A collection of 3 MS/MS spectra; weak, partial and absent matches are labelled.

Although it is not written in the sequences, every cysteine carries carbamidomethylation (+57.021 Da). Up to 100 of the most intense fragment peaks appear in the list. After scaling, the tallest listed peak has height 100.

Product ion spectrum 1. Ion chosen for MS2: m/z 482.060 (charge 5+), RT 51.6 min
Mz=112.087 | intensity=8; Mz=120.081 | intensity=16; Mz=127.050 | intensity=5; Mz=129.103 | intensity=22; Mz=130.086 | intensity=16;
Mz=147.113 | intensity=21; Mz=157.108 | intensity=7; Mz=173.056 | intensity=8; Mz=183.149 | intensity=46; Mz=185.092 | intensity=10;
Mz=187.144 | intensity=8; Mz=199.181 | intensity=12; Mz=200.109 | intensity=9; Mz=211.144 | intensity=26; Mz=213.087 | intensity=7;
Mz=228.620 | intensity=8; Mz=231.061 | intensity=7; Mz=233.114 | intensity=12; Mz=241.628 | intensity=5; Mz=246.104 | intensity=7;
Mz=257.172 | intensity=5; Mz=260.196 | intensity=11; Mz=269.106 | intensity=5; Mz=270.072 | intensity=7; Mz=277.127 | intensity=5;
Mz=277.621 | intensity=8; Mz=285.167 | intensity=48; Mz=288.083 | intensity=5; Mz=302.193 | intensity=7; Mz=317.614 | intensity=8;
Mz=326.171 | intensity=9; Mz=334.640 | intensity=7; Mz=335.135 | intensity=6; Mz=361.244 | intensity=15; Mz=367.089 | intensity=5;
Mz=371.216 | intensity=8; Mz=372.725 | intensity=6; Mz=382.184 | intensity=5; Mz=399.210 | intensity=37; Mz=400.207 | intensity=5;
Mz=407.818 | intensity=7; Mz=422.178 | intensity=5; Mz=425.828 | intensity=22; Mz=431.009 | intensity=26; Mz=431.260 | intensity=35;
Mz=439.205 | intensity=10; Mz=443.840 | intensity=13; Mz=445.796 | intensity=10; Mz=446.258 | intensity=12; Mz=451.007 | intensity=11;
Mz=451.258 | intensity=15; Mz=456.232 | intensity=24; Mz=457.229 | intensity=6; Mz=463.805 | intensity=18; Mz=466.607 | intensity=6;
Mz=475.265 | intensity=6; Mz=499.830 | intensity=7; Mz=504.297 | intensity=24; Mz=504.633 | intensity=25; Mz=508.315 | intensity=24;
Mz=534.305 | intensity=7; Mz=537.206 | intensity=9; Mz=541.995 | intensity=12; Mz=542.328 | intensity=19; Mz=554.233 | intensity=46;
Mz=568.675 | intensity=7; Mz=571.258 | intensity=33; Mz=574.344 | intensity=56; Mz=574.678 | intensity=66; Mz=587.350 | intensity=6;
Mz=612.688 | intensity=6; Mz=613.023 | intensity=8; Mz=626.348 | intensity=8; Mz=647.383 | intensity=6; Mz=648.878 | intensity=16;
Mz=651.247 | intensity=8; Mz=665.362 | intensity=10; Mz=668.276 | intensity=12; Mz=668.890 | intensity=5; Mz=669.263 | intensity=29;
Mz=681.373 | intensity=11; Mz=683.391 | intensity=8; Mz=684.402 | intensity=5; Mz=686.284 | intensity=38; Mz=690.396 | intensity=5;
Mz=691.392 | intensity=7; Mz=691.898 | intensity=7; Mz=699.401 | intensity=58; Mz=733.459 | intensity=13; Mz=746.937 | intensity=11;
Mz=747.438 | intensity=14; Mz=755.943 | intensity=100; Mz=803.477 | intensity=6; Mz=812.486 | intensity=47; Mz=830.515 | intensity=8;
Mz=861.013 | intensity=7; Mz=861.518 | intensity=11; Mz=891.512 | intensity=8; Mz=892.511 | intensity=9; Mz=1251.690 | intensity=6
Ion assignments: 147.113 [y(1)] | 260.196 [y(2)] | 361.244 [y(3)] | 508.315 [y(4)] | 733.459 [y(6)] | 830.515 [y(7)] | 648.878 [y(10) 2+] | 699.401 [y(11) 2+] | 466.607 [y(11) 3+] | 755.943 [y(12) 2+] | 504.297 [y(12) 3+] | 812.486 [y(13) 2+] | 541.995 [y(13) 3+] | 861.013 [y(14) 2+] | 574.344 [y(14) 3+] | 612.688 [y(15) 3+] | 285.167 [b(2)] | 399.210 [b(3)] | 200.109 [b(3) 2+] | 456.232 [b(4)] | 228.620 [b(4) 2+] | 571.258 [b(5)] | 686.284 [b(6)] | 129.103 [y(1)-H2O] | 130.086 [y(1)-NH3] | 690.396 [y(11)-H2O 2+] | 746.937 [y(12)-H2O 2+] | 747.438 [y(12)-NH3 2+] | 803.477 [y(13)-H2O 2+] | 382.184 [b(3)-NH3] | 439.205 [b(4)-NH3] | 554.233 [b(5)-NH3] | 277.127 [b(5)-H2O 2+] | 277.621 [b(5)-NH3 2+] | 668.276 [b(6)-H2O] | 669.263 [b(6)-NH3] | 334.640 [b(6)-H2O 2+] | 335.135 [b(6)-NH3 2+] | 257.172 [a(2)] | 371.216 [a(3)] | 173.056 [int. GD] | 183.149 [int. PL-CO] | 185.092 [int. DP-CO] | 211.144 [int. PL] | 213.087 [int. DP] | 231.061 [int. DD] | 288.083 [int. GDD] | 326.171 [int. DPL] | 534.305 [int. LTYR] | 112.087 [R-NH3 immonium] | 120.081 [F immonium] | 504.633 [y(12) 3+ 13C] | 542.328 [y(13) 3+ 13C] | 574.678 [y(14) 3+ 13C] | 613.023 [y(15) 3+ 13C] | 861.518 [y(14) 2+ 13C]
Possible identities:
1. RQNGDDPLLTYRFPPKFTLK - 90%
Modified residues: none

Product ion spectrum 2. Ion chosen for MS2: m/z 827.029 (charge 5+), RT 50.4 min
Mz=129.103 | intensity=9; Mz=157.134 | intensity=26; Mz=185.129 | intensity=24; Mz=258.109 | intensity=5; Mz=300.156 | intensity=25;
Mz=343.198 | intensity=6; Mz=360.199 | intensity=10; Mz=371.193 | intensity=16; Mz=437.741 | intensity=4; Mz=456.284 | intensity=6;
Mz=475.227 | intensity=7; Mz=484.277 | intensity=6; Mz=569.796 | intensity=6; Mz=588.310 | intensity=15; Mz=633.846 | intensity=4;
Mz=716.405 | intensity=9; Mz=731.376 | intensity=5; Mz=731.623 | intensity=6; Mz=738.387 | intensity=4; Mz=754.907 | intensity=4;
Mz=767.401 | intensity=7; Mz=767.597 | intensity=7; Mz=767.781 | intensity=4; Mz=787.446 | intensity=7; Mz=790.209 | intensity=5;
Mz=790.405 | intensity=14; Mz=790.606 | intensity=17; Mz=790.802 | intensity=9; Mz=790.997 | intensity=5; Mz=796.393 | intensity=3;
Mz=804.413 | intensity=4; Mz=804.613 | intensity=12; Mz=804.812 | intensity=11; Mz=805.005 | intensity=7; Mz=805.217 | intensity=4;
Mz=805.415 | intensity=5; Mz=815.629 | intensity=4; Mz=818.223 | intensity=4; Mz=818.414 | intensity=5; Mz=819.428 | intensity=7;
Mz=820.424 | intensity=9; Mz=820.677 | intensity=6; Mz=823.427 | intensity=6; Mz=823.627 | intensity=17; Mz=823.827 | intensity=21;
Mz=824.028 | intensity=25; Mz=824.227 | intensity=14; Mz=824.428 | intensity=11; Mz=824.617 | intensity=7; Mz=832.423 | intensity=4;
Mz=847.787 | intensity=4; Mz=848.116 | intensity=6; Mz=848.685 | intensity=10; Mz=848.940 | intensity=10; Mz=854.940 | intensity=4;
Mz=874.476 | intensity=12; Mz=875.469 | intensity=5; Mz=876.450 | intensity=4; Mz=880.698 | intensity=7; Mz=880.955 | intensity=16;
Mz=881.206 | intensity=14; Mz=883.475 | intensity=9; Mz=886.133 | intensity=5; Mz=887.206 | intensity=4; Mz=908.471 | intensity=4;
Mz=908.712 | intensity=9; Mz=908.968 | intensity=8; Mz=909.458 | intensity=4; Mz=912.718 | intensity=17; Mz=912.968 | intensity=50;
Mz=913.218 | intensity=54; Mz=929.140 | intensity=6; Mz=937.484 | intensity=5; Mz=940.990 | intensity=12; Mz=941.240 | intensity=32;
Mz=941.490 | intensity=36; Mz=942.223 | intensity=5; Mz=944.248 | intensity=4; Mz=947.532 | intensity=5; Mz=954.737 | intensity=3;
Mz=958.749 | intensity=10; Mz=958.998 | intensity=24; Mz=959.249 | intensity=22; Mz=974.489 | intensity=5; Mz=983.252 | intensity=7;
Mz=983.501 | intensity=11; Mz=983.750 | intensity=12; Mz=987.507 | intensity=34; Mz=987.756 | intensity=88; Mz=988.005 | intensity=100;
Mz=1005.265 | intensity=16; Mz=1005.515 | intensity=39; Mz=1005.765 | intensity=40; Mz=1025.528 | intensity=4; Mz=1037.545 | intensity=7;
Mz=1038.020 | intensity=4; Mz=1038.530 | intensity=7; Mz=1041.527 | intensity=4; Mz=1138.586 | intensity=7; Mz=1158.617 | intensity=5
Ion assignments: 360.199 [y(3)] | 475.227 [y(4)] | 588.310 [y(5)] | 716.405 [y(6)] | 787.446 [y(7)] | 874.476 [y(8)] | 437.741 [y(8) 2+] | 1037.545 [y(9)] | 1138.586 [y(10)] | 569.796 [y(10) 2+] | 633.846 [y(11) 2+] | 754.907 [y(13) 2+] | 819.428 [y(14) 2+] | 883.475 [y(15) 2+] | 947.532 [y(16) 2+] | 847.787 [y(21) 3+] | 886.133 [y(22) 3+] | 929.140 [y(23) 3+] | 790.209 [y(33) 5+] | 804.413 [y(34) 5+] | 185.129 [b(2)] | 300.156 [b(3)] | 371.193 [b(4)] | 484.277 [b(5)] | 738.387 [b(13) 2+] | 909.458 [b(16) 2+] | 1038.020 [b(18) 2+] | 157.134 [a(2)] | 343.198 [a(4)] | 456.284 [a(5)] | 823.427 [parent-H2O 5+] | 823.627 [parent-NH3 5+] | 258.109 [int. ADA] | 790.405 [y(33) 5+ 13C] | 790.606 [y(33) 5+ 13C2] | 790.802 [y(33) 5+ 13C3] | 804.613 [y(34) 5+ 13C] | 804.812 [y(34) 5+ 13C2] | 823.827 [parent-NH3 5+ 13C] | 824.028 [parent-NH3 5+ 13C2] | 824.227 [parent-NH3 5+ 13C3] | 848.116 [y(21) 3+ 13C] | 1038.530 [b(18) 2+ 13C]
Possible identities:
1. LADALQELRAQHEDQVEQYKKELEKTYSAKLDNAR - 99%
Modified residues: none

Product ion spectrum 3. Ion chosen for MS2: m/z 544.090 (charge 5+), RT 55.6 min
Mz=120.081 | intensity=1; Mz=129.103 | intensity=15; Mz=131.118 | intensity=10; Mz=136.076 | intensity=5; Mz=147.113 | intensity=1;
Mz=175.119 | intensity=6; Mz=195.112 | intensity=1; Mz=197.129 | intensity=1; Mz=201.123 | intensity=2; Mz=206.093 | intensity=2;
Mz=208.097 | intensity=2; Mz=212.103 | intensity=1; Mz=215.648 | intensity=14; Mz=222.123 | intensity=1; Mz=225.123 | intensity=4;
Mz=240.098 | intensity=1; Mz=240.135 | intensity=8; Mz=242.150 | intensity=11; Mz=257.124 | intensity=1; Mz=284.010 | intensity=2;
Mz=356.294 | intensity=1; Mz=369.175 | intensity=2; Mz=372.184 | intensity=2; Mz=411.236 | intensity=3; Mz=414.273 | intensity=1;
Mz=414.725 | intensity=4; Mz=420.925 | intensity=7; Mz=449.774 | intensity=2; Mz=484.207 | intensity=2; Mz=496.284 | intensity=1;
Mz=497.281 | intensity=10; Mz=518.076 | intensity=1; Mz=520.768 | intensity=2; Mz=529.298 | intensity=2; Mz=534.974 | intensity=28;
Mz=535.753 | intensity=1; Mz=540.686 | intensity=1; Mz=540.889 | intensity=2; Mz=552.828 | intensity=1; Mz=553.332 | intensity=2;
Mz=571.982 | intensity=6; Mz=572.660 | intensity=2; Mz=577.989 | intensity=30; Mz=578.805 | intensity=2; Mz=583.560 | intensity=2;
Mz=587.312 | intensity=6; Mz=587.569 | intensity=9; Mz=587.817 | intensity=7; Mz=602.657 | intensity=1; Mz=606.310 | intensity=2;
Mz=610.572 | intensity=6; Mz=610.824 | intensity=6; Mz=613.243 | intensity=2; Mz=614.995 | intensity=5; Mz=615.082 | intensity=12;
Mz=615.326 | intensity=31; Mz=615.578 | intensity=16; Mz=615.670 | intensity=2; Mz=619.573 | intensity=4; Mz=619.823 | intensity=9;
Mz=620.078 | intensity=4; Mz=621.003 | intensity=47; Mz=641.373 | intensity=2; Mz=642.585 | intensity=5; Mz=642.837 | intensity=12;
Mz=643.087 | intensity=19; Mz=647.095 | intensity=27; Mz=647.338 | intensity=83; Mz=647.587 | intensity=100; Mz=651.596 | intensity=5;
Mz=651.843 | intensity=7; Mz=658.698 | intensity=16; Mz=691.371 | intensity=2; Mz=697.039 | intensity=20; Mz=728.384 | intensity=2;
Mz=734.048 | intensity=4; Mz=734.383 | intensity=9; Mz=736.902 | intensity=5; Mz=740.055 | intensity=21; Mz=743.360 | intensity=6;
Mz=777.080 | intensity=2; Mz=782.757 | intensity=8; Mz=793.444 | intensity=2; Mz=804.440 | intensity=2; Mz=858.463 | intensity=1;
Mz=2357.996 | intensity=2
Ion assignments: 175.119 [y(1)] | 215.648 [y(3) 2+] | 411.236 [y(6) 2+] | 496.284 [y(8) 2+] | 552.828 [y(9) 2+] | 420.925 [y(10) 3+] | 621.003 [y(15) 3+] | 658.698 [y(16) 3+] | 697.039 [y(17) 3+] | 740.055 [y(18) 3+] | 782.757 [y(19) 3+] | 242.150 [b(2)] | 743.360 [b(6)] | 372.184 [b(6) 2+] | 641.373 [y(5)-NH3] | 804.440 [y(6)-NH3] | 736.902 [y(12)-H2O 2+] | 793.444 [y(13)-H2O 2+] | 858.463 [y(14)-NH3 2+] | 225.123 [b(2)-NH3] | 540.686 [parent-NH3 5+] | 136.076 [Y immonium] | 540.889 [parent-NH3 5+ 13C] | 553.332 [y(9) 2+ 13C]
Possible identities:
1. LQEKEDLQELN(deam)DRLAVYIDRVR - 45%
2. LQEKEDLQ(deam)ELNDRLAVYIDRVR - 40%
3. LQEKEDLQELNDRLAVYIDRVR at M+1 - 15%

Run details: Biological source: Homo sapiens. The protease here was trypsin. Fragmentation by HCD.